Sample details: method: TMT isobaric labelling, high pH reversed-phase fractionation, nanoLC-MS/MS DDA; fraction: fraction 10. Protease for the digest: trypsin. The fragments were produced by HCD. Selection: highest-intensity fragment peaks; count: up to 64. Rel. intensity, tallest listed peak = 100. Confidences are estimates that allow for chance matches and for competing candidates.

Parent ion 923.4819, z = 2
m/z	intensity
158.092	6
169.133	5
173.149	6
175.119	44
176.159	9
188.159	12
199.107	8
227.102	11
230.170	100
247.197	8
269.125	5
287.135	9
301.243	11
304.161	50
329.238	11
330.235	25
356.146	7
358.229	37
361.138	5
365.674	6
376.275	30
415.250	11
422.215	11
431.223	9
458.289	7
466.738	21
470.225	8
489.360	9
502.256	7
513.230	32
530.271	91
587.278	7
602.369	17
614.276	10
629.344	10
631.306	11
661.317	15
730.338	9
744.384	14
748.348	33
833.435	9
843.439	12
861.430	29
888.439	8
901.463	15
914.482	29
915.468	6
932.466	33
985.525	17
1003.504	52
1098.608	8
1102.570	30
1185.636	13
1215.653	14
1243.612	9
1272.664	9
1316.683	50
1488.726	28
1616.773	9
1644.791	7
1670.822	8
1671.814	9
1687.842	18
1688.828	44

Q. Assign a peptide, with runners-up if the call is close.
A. [TMT6plex]-QGDMSLAAVLTPEER
Estimated confidence: secure

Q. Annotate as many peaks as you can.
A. 230.170 is tag ion | 530.271 is b3 | 1003.504 is b8 | 304.161 is y2 | 1316.683 is b11 | 175.119 is y1 | 358.229 is b1 | 748.348 is b5 | 932.466 is b7 | 513.230 is y4-NH3 | 1102.570 is b9 | 861.430 is b6 | 914.482 is y8 | 1488.726 is y14 | 330.235 is a1 | 985.525 is y9 | 661.317 is b4 | 1215.653 is b10 | 744.384 is y6 | 1185.636 is y11 | 843.439 is b6-H2O | 415.250 is b2 | 631.306 is y5 | 227.102 is int(PE) | 614.276 is y5-NH3 | 1671.814 is b14 | 730.338 is b5-H2O | 833.435 is a6 | 287.135 is y2-NH3 | 199.107 is int(TP) | 1098.608 is y10 | 356.146 is int(PEE) | 158.092 is y1-NH3

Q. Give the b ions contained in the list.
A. b1, b2, b3, b4, b5, b6, b7, b8, b9, b10, b11 and b14.